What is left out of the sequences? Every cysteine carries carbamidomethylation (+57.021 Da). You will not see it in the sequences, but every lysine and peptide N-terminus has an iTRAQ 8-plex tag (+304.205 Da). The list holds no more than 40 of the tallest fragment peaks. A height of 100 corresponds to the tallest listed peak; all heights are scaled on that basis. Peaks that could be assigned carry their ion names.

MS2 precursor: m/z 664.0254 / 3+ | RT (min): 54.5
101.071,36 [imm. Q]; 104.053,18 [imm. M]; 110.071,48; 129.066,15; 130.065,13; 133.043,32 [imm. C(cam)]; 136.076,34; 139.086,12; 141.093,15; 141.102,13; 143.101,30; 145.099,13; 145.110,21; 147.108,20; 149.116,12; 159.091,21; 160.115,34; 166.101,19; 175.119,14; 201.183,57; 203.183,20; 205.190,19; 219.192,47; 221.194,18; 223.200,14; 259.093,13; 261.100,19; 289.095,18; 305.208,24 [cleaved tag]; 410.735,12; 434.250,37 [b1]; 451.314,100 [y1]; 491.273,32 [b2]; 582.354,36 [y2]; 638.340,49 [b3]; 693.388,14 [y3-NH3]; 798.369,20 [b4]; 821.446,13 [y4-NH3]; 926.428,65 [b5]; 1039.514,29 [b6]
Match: EGFCQLLQQMK (0.99)
Molecular formula: C73[13C]14H144N22[15N]2O24S2
Mass error: -4.7 ppm
Cleavages seen: 8 of 10
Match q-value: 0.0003
Order taken from the database: L7-Q9

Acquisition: Peptides were generated by digestion with trypsin. Which instrument? Q Exactive.